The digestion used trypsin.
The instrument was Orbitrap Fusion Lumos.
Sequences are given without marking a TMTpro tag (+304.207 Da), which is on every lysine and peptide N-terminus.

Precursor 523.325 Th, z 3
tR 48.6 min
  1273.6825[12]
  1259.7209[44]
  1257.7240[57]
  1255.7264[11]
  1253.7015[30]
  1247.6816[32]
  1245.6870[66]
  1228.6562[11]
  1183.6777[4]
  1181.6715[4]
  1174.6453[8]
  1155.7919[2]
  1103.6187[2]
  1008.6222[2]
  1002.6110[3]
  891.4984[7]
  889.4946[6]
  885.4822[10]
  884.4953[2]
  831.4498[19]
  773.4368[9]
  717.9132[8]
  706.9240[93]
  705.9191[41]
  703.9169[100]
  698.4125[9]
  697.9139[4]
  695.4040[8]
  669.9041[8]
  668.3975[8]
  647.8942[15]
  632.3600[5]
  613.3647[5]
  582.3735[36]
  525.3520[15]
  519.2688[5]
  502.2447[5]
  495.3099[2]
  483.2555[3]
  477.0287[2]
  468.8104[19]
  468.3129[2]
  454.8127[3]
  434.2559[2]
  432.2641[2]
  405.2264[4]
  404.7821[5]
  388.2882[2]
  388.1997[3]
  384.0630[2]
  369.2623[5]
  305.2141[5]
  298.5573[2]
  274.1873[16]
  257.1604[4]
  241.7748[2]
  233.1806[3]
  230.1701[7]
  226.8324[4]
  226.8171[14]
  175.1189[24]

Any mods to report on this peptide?
No modifications to list.

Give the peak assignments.
175.1189 y1; 274.1873 y2; 405.2264 y3; 519.2688 y4; 632.3600 y5; 831.4498 y7; 369.2623 b1 2+; 404.7821 b2 2+; 468.8104 b3 2+; 525.3520 b4 2+; 582.3735 b5 2+; 647.8942 b6 2+; 257.1604 y2-NH3; 388.1997 y3-NH3; 502.2447 y4-NH3; 305.2141 cleaved tag

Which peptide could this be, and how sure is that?
KAQLNMVR - 99%

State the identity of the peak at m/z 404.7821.
The peak at m/z 404.7821 is b2 2+: the first 2 residues (KA), charge 2+.